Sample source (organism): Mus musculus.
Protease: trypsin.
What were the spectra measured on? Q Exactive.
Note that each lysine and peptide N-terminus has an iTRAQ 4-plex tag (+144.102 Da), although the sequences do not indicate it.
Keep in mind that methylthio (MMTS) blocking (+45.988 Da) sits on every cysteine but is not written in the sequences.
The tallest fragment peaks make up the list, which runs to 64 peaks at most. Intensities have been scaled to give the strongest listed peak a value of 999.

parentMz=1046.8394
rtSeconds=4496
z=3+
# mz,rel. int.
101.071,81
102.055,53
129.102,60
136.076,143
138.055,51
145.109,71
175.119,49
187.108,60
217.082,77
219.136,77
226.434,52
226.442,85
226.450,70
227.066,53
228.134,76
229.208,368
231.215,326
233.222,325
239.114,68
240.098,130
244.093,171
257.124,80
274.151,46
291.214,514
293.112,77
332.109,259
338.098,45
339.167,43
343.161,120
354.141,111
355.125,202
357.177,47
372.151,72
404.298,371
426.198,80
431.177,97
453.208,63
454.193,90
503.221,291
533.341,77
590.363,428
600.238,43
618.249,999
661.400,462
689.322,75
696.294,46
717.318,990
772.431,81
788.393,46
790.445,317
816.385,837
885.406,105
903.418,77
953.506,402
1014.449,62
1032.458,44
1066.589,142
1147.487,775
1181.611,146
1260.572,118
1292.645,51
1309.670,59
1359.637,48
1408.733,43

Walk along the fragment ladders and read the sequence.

Converting the precursor at m/z 1046.8394 (3+) to neutral mass gives 3137.496 Da.

For the y series, read from the C-terminus and start from water plus a proton (19.018):
y1 291.214: +272.196 = K(+144.10)
y2 404.298: +113.084 = L/I
y3 533.341: +129.043 = E
y4 590.363: +57.022 = G
y5 661.400: +71.037 = A
y6 790.445: +129.045 = E
y7 953.506: +163.061 = Y
y8 1066.589: +113.083 = L/I
y9 1181.611: +115.022 = D
y10 1309.670: +128.059 = Q
y11 1408.733: +99.063 = V
What is left from the last y ion to MH+: 1729.77 = residues not identified by this step

The b-ion series, read from the N-terminus, with a start of 1.007 (one proton):
b1 274.151: +273.144 = E with the terminal +144.10
b3 503.221: +229.070 = possibly D + N (order not shown)
b4 618.249: +115.028 = D
b5 717.318: +99.069 = V
b6 816.385: +99.067 = V
b7 903.418: +87.033 = S
b8 1032.458: +129.040 = E
b9 1147.487: +115.029 = D
b10 1260.572: +113.085 = L/I
b11 1359.637: +99.065 = V

The complement of y 1408.733 lies 371.14 from b 1359.637: residues not identified by this step

Result: E[gap 229.070]DVVSEDLV[gap 371.14]VQDLYEAGELK, incomplete where a mass is shown. Mass does not tell L from I, so L stands for either.

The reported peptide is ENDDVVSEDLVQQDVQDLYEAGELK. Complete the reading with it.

229.070 = ND (calculated 229.070)
371.14 = QQD (calculated 371.144)
Total: 3137.513 Da calculated, 3137.496 Da from the precursor.

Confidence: probable, 90%
Annotated peaks:
* 101.07 = imm Q
* 102.06 = imm E
* 136.08 = imm Y
* 145.11 = cleaved tag
* 187.11 = int VS
* 217.08 = int SE
* 228.13 = int VQ
* 244.09 = int QD
* 257.12 = int QQ
* 274.15 = b1
* 291.21 = y1
* 293.11 = int YE
* 332.11 = int SED
* 343.16 = int QDV
* 357.18 = int QDL
* 372.15 = int QQD
* 404.30 = y2
* 431.18 = int VSED
* 503.22 = b3
* 533.34 = y3
* 590.36 = y4
* 600.24 = b4-H2O
* 618.25 = b4
* 661.40 = y5
* 689.32 = a5
* 717.32 = b5
* 772.43 = y6-H2O
* 788.39 = a6
* 790.45 = y6
* 816.39 = b6
* 885.41 = b7-H2O
* 903.42 = b7
* 953.51 = y7
* 1014.45 = b8-H2O
* 1032.46 = b8
* 1066.59 = y8
* 1147.49 = b9
* 1181.61 = y9
* 1260.57 = b10
* 1292.65 = y10-NH3
* 1309.67 = y10
* 1359.64 = b11
* 1408.73 = y11